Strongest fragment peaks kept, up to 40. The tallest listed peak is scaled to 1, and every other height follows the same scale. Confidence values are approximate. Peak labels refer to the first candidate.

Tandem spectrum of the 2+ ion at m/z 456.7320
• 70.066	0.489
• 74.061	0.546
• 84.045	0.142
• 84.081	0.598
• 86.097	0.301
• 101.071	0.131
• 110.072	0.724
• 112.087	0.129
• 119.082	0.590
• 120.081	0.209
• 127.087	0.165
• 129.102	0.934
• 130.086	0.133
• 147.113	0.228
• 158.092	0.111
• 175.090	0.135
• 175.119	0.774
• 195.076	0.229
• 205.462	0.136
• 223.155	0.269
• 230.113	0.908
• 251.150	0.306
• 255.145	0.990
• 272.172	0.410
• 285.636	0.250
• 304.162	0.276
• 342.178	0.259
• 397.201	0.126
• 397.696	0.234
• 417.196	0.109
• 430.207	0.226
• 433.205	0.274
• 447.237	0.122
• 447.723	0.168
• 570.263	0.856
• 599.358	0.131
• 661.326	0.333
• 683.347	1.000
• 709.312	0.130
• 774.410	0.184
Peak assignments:
175.119 y(1)
304.162 y(2)
433.205 y(3)
570.263 y(4)
285.636 y(4)++
683.347 y(5)
342.178 y(5)++
230.113 b(2)
158.092 y(1)-NH3
397.201 y(6)-H2O++
397.696 y(6)-NH3++
74.061 a(1)
447.723 p-H2O++
223.155 internal LH-CO
251.150 internal LH
84.045 Imm-E-H2O
86.097 Imm-L/I
101.071 Imm-Q
110.072 Imm-H
112.087 Imm-R-NH3
Best match: TQLHEER
Chance of being right: 99%
Close rivals: none close
Modified residues: none | Molecular formula: C37H61N13O14 | Mass error: +3.7 ppm | Backbone bonds with an ion: 5 of 6 | From protein: Thyroid receptor-interacting protein 11 (TRIP11, Q15643) | Taxon: Homo sapiens

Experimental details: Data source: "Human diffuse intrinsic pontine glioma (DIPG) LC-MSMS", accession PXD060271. Material from Homo sapiens was analysed. Protein cleavage by trypsin. Fragmentation was carried out by HCD, with Q Exactive HF as the instrument.